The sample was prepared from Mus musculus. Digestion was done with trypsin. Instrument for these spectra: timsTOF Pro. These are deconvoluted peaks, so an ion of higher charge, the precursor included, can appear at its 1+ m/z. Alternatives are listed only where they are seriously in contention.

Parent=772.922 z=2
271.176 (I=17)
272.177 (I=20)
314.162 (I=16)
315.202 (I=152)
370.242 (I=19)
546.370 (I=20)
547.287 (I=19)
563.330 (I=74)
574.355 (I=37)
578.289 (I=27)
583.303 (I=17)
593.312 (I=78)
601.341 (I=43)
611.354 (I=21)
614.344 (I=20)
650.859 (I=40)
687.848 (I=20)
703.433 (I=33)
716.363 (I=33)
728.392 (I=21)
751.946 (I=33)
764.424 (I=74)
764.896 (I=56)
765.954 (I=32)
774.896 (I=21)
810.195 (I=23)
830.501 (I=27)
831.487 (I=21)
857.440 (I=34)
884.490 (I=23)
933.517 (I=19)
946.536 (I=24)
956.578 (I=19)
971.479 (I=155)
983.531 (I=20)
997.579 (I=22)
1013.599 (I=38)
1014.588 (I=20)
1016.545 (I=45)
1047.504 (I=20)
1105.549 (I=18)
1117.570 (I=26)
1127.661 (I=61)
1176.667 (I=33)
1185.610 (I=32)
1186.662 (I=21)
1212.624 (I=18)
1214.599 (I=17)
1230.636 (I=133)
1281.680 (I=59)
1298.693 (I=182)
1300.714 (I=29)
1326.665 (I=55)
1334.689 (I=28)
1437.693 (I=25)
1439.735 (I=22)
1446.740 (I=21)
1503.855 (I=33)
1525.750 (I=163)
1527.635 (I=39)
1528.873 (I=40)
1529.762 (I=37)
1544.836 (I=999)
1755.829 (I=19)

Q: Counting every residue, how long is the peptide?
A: Length: 13 residues.

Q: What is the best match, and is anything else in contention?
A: FVLK(+86.04)NENDAIPAK
Probability correct: 0.90

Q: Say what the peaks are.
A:
315.202 y3
574.355 b4
593.312 y10++
614.344 y6
728.392 y7
857.440 y8
971.479 y9
1185.610 y10
1212.624 b10-H2O
1230.636 b10
1281.680 y11-NH3
1298.693 y11
1544.836 p

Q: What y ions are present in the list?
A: y3, y6, y7, y8, y9, y10 and y11.

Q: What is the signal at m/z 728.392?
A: m/z 728.392 is y7: the last 7 residues (NDAIPAK), charge 1+.